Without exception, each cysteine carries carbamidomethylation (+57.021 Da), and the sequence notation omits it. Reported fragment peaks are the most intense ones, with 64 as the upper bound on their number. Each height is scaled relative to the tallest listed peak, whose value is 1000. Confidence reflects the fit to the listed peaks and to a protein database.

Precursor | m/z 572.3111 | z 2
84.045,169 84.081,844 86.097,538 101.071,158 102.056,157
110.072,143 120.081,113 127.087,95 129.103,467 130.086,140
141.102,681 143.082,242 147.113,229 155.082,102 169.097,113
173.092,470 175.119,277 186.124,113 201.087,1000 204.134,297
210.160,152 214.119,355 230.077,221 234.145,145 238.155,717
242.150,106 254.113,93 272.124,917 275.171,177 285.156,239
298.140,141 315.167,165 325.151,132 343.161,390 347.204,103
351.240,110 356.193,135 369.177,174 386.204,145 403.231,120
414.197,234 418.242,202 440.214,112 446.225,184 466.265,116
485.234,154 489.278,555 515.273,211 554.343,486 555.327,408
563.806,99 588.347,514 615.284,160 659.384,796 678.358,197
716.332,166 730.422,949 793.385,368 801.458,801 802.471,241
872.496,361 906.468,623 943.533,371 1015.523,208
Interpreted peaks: 201.09 -> b2, 730.42 -> y8, 272.12 -> b3, 801.46 -> y9, 659.38 -> y7, 489.28 -> y5, 588.35 -> y6, 173.09 -> a2, 343.16 -> b4, 943.53 -> y11, 872.50 -> y10, 214.12 -> internal AAA, 175.12 -> y1, 143.08 -> internal AA, 802.47 -> y9 isotope, 285.16 -> internal AAAA, 414.20 -> b5, 418.24 -> y4, 84.05 -> imm. E-H2O, 315.17 -> a4, 102.06 -> imm. E, 485.23 -> b6, 386.20 -> a5, 325.15 -> b4-H2O, 242.15 -> internal AAV, 347.20 -> y3, 254.11 -> b3-H2O
Ranking:
- AEAAAAAVAATAR [confident]
Modified residues: none
Chemical formula: C47H82N16O17
Calculated monoisotopic mass: 1142.6044 Da
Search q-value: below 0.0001
Order not fixed by the main ion series: A1-E2, T11-A12

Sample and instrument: In terms of species, the sample is from Photorhabdus laumondii. The enzyme used for digestion was trypsin. Spectrometer: Q Exactive.